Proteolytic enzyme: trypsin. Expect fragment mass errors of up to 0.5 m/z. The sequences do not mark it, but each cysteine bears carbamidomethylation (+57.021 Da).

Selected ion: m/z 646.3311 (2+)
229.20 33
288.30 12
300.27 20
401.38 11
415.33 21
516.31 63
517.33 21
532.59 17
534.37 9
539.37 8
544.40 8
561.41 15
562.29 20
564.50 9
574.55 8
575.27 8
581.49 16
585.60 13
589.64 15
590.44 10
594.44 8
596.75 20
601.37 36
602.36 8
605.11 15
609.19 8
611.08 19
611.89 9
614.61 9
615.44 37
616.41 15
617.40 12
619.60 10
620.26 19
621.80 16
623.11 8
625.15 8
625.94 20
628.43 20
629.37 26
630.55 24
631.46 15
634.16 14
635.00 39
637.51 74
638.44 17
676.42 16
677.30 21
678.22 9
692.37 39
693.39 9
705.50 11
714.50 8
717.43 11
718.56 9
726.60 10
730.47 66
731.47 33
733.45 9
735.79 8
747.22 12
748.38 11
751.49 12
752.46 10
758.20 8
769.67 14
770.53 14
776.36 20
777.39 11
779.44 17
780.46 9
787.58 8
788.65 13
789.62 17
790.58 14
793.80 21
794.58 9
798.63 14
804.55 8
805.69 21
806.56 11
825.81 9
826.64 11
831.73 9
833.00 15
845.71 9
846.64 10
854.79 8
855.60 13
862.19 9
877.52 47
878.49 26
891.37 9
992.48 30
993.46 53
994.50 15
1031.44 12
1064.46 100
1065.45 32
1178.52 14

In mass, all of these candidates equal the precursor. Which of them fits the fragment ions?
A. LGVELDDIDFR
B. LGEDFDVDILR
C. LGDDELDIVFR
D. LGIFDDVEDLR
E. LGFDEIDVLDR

B - LGEDFDVDILR. A count of matched b and y ions gives 5 for A, 16 for B, 7 for C, 6 for D and 7 for E.

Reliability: 0.99
Fragment ions: 288.30 y2, 300.27 b3, 401.38 y3, 415.33 b4, 516.31 y4, 517.33 y4 isotope, 561.41 y9++, 562.29 b5, 615.44 y5, 616.41 y5 isotope, 637.51 parent-H2O++, 677.30 b6, 678.22 b6 isotope, 730.47 y6, 731.47 y6 isotope, 758.20 b7-H2O, 776.36 b7, 777.39 b7 isotope, 877.52 y7, 878.49 y7 isotope, 891.37 b8, 992.48 y8, 1178.52 y10